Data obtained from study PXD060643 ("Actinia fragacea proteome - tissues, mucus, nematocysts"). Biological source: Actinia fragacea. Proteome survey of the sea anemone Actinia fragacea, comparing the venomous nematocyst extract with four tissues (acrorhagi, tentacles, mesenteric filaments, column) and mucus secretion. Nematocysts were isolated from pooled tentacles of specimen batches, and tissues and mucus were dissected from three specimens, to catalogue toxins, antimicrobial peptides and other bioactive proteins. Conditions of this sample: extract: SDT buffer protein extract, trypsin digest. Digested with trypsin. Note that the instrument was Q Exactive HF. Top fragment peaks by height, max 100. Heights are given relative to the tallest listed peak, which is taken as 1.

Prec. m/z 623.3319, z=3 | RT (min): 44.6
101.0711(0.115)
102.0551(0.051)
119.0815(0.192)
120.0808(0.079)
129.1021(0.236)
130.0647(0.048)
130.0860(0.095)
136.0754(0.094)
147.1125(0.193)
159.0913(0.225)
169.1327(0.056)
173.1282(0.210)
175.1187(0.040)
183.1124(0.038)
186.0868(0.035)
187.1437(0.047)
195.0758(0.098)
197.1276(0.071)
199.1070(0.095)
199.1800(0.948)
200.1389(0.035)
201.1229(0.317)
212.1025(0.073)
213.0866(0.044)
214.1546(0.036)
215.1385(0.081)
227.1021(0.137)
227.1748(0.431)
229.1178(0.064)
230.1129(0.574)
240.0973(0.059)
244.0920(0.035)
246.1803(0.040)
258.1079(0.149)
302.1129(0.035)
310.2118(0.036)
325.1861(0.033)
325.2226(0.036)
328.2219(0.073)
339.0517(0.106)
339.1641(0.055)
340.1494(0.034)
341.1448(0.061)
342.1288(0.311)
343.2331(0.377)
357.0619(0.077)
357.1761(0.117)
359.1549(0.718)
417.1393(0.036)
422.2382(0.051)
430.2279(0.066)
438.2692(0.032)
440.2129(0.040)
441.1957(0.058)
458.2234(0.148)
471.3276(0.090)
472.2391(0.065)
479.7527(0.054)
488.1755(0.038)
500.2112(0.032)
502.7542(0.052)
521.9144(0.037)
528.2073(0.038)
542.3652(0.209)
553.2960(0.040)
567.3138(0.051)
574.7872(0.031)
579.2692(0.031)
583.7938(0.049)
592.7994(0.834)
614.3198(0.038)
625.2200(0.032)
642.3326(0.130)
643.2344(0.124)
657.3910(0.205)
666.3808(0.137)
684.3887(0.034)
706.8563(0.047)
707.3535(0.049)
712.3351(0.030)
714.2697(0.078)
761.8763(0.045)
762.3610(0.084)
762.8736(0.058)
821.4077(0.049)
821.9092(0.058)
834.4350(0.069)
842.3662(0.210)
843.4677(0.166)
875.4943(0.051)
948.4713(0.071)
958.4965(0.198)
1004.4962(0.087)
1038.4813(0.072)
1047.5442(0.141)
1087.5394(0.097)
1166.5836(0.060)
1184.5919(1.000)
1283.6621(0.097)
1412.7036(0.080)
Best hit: LLTQEVPEDWDAKPVK
Estimated confidence: 0.99
Elemental formula: C85H134N20O27 | Calculated monoisotopic mass: 1866.9727 Da | Share of listed intensity explained: 81% | Backbone bonds with an ion: 14 of 15 | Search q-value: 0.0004 | Measured neutral mass: 1866.974 Da | Specificity: one end was not made by the enzyme | Stretches of unproven order: none
Assigned peaks:
  147.1125 y1
  246.1803 y2
  343.2331 y3
  471.3276 y4
  542.3652 y5
  657.3910 y6
  843.4677 y7
  422.2382 y7²⁺
  958.4965 y8
  479.7527 y8²⁺
  1087.5394 y9
  1184.5919 y10
  592.7994 y10²⁺
  1283.6621 y11
  642.3326 y11²⁺
  1412.7036 y12
  706.8563 y12²⁺
  821.4077 y14²⁺
  227.1748 b2
  328.2219 b3
  684.3887 b6
  129.1021 y1-H2O
  130.0860 y1-NH3
  325.2226 y3-H2O
  1166.5836 y10-H2O
  583.7938 y10-H2O²⁺
  761.8763 y13-H2O²⁺
  310.2118 b3-H2O
  438.2692 b4-H2O
  567.3138 b5-H2O
  666.3808 b6-H2O
  199.1800 a2
  169.1327 internal-VP-CO
  187.1437 internal-LT-CO
  197.1276 internal-VP
  199.1070 internal-PE-CO
  200.1389 internal-AK
  201.1229 internal-EV-CO
  212.1025 internal-TQ-H2O
  215.1385 internal-LT
  227.1021 internal-PE
  229.1178 internal-EV
  230.1129 internal-TQ
  240.0973 internal-QE-H2O
  258.1079 internal-QE
  302.1129 internal-DW
  339.1641 internal-QEV-H2O
  341.1448 internal-TQE-H2O
  342.1288 internal-PED
  357.1761 internal-QEV
  359.1549 internal-TQE
  417.1393 internal-DWD
  441.1957 internal-VPED
  458.2234 internal-TQEV
  472.2391 internal-LTQE
  488.1755 internal-DWDA
  528.2073 internal-PEDW
  643.2344 internal-PEDWD
  714.2697 internal-PEDWDA
  101.0711 imm. Q
  102.0551 imm. E
  159.0913 imm. W
  707.3535 y12²⁺ 13C
  821.9092 y14²⁺ 13C